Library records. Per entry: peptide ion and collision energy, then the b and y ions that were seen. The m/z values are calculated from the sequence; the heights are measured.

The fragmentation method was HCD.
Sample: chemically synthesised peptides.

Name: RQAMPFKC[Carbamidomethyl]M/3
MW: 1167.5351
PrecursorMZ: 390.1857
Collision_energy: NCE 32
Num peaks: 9
150.058 10 y1
285.167 28 b2
310.089 21 y2
341.656 4 y5(2+)
356.204 100 b3
438.184 18 y3
487.245 11 b4
585.252 10 y4
682.305 14 y5

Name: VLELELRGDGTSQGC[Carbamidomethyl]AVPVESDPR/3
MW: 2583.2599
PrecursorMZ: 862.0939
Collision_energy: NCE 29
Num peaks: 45
175.119 4 y1
213.160 11 b2
272.172 100 y2
342.202 8 b3
400.201 4 y7(2+)
449.735 1 y8(2+)
455.286 2 b4
474.231 2 y4
485.254 1 y9(2+)
584.329 3 b5
592.320 1 b11(2+)
593.780 1 y11(2+)
603.273 4 y5
635.836 1 b12(2+)
657.809 1 y12(2+)
699.865 1 b13(2+)
701.325 1 y13(2+)
702.342 3 y6
728.376 4 b14(2+)
751.849 1 y14(2+)
799.394 74 y7
808.391 1 b15(2+)
843.909 1 b16(2+)
853.514 5 b7
898.463 7 y8
910.536 1 b8
944.434 2 y18(2+)
969.500 6 y9
1000.976 1 y19(2+)
1025.563 5 b9
1065.498 1 y20(2+)
1082.584 2 b10
1122.040 1 y21(2+)
1129.531 2 y10
1183.632 5 b11
1186.552 7 y11
1186.561 7 y22(2+)
1243.103 1 y23(2+)
1270.664 4 b12
1314.611 1 y12
1398.722 3 b13
1455.744 3 b14
1615.774 1 b15
1686.812 2 b16
1785.880 3 b17

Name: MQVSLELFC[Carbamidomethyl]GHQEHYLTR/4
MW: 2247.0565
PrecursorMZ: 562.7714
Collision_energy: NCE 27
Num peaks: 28
175.119 2 y1
260.106 61 b2
276.167 1 y2
359.175 11 b3
389.251 6 y3
434.200 6 y10(3+)
483.223 13 y11(3+)
520.917 11 y12(3+)
542.270 12 y8(2+)
552.314 9 y4
559.291 1 b5
563.932 11 y13(3+)
570.781 33 y9(2+)
601.626 21 y14(3+)
630.637 45 y15(3+)
650.796 75 y10(2+)
651.802 7 b11(2+)
663.660 54 y16(3+)
688.333 7 b6
706.346 7 y17(3+)
724.330 100 y11(2+)
780.872 73 y12(2+)
801.417 6 b7
818.416 2 y6
845.394 68 y13(2+)
901.936 27 y14(2+)
945.452 44 y15(2+)
946.474 18 y7

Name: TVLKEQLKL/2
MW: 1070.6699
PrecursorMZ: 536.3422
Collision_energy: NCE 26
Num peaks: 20
132.102 5 y1
201.123 76 b2
260.197 26 y2
314.207 10 b3
350.205 1 b6(2+)
373.281 6 y3
379.742 5 y6(2+)
436.284 59 y7(2+)
442.302 1 b4
470.795 20 b8(2+)
485.818 13 y8(2+)
501.340 5 y4
571.345 5 b5
630.382 19 y5
699.404 14 b6
758.477 39 y6
812.488 56 b7
871.561 100 y7
940.583 3 b8
970.630 1 y8

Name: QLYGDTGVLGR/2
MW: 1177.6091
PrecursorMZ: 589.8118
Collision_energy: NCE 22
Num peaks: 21
175.119 5 y1
232.140 53 y2
242.150 81 b2
301.685 1 y6(2+)
345.224 62 y3
387.709 1 y8(2+)
405.213 24 b3
444.293 11 y4
462.235 3 b4
469.241 86 y9(2+)
501.314 55 y5
525.783 6 y10(2+)
577.262 5 b5
602.362 63 y6
678.309 2 b6
717.389 24 y7
774.410 82 y8
937.474 100 y9
947.483 2 b9
1004.505 1 b10
1050.558 4 y10

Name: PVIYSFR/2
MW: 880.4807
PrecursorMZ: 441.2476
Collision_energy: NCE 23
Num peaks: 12
175.119 2 y1
197.128 59 b2
310.213 13 b3
322.187 2 y2
343.187 1 y5(2+)
392.721 1 y6(2+)
409.219 11 y3
473.276 3 b4
560.308 1 b5
572.283 38 y4
685.367 100 y5
784.435 20 y6

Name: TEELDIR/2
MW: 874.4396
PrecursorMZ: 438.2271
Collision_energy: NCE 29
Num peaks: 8
175.119 26 y1
231.098 45 b2
288.203 100 y2
360.140 5 b3
403.230 22 y3
516.314 26 y4
645.357 91 y5
774.399 14 y6

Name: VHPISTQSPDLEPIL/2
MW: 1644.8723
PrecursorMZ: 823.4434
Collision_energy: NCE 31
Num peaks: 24
132.102 1 y1
237.135 21 b2
245.186 14 y2
334.187 2 b3
342.239 100 y3
425.725 2 b8(2+)
447.271 9 b4
471.281 3 y4
474.251 1 b9(2+)
531.764 9 b10(2+)
534.303 4 b5
588.306 6 b11(2+)
635.351 3 b6
652.828 6 b12(2+)
701.354 7 b13(2+)
757.896 1 b14(2+)
763.410 15 b7
796.445 3 y7
850.442 29 b8
883.477 1 y8
947.495 1 b9
1062.521 20 b10
1175.605 12 b11
1304.648 70 b12

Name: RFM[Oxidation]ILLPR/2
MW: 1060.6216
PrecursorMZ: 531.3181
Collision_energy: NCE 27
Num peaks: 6
175.119 20 y1
272.172 18 y2
611.424 13 y5
677.380 15 b5
790.464 100 b6
905.528 21 y7

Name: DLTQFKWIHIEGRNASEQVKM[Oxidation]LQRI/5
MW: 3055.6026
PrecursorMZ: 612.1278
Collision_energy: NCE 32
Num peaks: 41
132.102 19 y1
229.118 95 b2
288.203 11 y2
330.166 22 b3
338.694 7 y5(2+)
402.742 28 y6(2+)
416.262 31 y3
452.276 7 y7(2+)
458.225 6 b4
471.250 8 b11(3+)
490.258 14 b12(3+)
516.305 7 y8(2+)
529.346 55 y4
542.291 3 b13(3+)
549.298 23 y14(3+)
580.826 4 y9(2+)
585.309 14 b9(2+)
592.312 28 y15(3+)
605.293 13 b5
624.342 7 y10(2+)
630.007 52 y16(3+)
641.851 6 b10(2+)
659.861 4 y11(2+)
675.693 77 y17(3+)
676.381 100 y5
706.372 4 b11(2+)
713.388 25 y18(3+)
716.882 4 y12(2+)
718.696 14 b18(3+)
733.388 4 b6
775.415 45 y19(3+)
804.476 24 y6
818.113 14 y20(3+)
823.444 6 y14(2+)
867.136 17 y21(3+)
887.965 10 y15(2+)
919.467 10 b7
944.507 13 y16(2+)
1013.037 11 y17(2+)
1032.551 7 b8
1077.540 11 b18(2+)

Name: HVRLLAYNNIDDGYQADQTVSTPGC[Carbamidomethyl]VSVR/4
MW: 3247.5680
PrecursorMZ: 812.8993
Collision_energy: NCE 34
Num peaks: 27
175.119 36 y1
237.135 6 b2
361.219 12 y3
387.700 24 y7(2+)
460.288 6 y4
484.277 21 b8(2+)
541.299 34 b9(2+)
597.841 9 b10(2+)
620.318 8 y5
655.354 6 b11(2+)
677.340 24 y6
712.868 10 b12(2+)
741.378 31 b13(2+)
774.393 100 y7
822.910 8 b14(2+)
853.504 12 b7
875.440 21 y8
886.939 9 b15(2+)
962.472 71 y9
963.459 31 b26(3+)
967.547 15 b8
979.971 8 b17(2+)
1061.541 22 y10
1081.590 24 b9
1162.589 16 y11
1309.701 7 b11
1481.750 6 b13

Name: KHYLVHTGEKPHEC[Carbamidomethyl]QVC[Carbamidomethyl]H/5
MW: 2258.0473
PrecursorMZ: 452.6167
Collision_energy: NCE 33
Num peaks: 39
133.584 1 b2(2+)
156.077 100 y1
158.557 1 y2(2+)
208.092 4 y3(2+)
215.116 1 b3(2+)
260.150 1 b6(3+)
266.161 10 b2
271.658 1 b4(2+)
272.121 1 y4(2+)
316.107 56 y2
321.192 1 b5(2+)
352.136 1 y5(2+)
389.722 8 b6(2+)
415.176 15 y3
429.224 5 b3
440.245 2 b7(2+)
468.756 1 b8(2+)
476.590 2 b12(3+)
485.187 1 y7(2+)
494.547 1 y12(3+)
519.604 3 b13(3+)
533.277 3 b9(2+)
533.713 3 y8(2+)
540.233 3 y13(3+)
542.309 3 b4
543.234 1 y4
572.947 7 b14(3+)
615.634 1 b15(3+)
641.377 2 b5
690.793 1 y11(2+)
703.265 1 y5
714.381 1 b12(2+)
741.317 2 y12(2+)
778.436 1 b6
778.902 1 b13(2+)
809.846 1 y13(2+)
832.308 1 y6
858.917 1 b14(2+)
1066.419 1 y8